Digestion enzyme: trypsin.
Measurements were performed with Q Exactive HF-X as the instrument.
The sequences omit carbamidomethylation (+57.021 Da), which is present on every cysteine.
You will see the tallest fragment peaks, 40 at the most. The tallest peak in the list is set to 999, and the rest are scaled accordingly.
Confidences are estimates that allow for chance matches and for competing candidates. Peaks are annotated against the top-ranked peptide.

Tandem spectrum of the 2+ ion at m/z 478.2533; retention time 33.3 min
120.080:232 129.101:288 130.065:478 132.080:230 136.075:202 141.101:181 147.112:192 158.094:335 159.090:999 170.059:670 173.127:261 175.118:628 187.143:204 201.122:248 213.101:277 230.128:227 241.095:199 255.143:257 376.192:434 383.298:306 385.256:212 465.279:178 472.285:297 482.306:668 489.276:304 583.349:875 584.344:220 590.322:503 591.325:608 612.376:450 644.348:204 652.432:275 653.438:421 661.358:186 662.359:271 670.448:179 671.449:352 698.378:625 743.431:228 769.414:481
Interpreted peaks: y1+ at 175.118, y3+ at 385.256, y4+ at 482.306, y5+ at 583.349, y6+ at 698.378, y7+ at 769.414, y1-NH3+ at 158.094, y4-NH3+ at 465.279, a2+ at 230.128, Imm-W at 159.090
Suggested sequence: WADTPPIR, 99%
Formula: C44H66N12O12 | Calculated mass: 954.4923 Da | Backbone bonds with an ion: 6 of 7 | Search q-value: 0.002 | Observed mass: 954.492 Da